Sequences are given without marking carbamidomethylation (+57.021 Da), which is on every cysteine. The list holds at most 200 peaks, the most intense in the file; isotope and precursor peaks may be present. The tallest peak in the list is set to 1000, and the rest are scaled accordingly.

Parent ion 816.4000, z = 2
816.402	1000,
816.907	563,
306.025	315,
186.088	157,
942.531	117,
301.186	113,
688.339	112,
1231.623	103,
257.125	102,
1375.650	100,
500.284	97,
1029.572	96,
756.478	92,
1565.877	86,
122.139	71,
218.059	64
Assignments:
301.186 → y3
500.284 → y5
756.478 → y7
942.531 → y9
1029.572 → y10
1231.623 → y12
688.339 → y14²⁺
186.088 → b3
257.125 → b4
816.402 → prec²⁺
816.907 → prec²⁺ M+1
Leading candidate: GGAASGSDSADKKAQGPK (confidence 0.90)
Formula: C65H110N22O27 | Mass error: -3.4 ppm | Share of listed intensity explained: 80% | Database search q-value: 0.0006 | Taxon: Homo sapiens | Observed mass: 1630.785 Da | Stretches of unproven order: G1-A3, S5-G6, S7-D8, A10-D11, A14-Q15, G16-K18

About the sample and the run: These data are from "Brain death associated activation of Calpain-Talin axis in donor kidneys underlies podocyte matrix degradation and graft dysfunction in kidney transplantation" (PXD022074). Derived from Homo sapiens. Sample conditions: run type: fraction series; material: kidney cortex biopsy, pooled; fraction: gel slice 22. Proteins were subjected to digestion with trypsin. The peptides were measured on Q Exactive HF.